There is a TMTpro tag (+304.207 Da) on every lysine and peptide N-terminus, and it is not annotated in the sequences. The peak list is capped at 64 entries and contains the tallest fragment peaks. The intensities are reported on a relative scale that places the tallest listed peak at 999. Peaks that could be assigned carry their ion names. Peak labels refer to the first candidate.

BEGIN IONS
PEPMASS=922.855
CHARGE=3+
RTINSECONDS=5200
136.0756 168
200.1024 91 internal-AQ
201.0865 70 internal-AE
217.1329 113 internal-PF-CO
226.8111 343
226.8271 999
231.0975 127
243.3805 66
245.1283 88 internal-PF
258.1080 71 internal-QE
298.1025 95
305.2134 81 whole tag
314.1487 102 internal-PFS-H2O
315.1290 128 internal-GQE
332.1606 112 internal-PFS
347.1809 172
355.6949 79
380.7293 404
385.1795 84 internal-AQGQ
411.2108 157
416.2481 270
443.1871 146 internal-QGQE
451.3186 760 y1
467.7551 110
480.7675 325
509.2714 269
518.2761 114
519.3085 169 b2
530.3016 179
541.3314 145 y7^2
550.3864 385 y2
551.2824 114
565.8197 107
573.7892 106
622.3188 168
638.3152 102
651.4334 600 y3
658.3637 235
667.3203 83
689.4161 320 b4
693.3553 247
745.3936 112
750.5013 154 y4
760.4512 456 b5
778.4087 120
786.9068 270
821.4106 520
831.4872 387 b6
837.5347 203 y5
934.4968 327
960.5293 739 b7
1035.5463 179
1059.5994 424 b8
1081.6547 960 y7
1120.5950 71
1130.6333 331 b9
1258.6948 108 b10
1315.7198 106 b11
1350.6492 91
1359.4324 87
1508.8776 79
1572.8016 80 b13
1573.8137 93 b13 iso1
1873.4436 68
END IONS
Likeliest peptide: VDGLAAEVAQGQEIPFSVTVK
Est. probability: 99%
Modifications: only the fixed ones
Theoretical neutral mass: 2765.5460 Da
From protein: Lipoprotein (Bd0415, Q6MQP5)
Location: 205-225
Organism: Bdellovibrio bacteriovorus
Precursor neutral mass: 2765.543 Da
Order not fixed by the main ion series: V1-D2, G3-L4, Q12-E13, P15-F16

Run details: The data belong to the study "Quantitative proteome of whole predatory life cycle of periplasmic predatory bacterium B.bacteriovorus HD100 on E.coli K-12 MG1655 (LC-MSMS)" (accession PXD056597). The sample originates from Bdellovibrio bacteriovorus HD100. Enzyme: trypsin. Measurements were performed with Orbitrap Fusion Lumos as the instrument.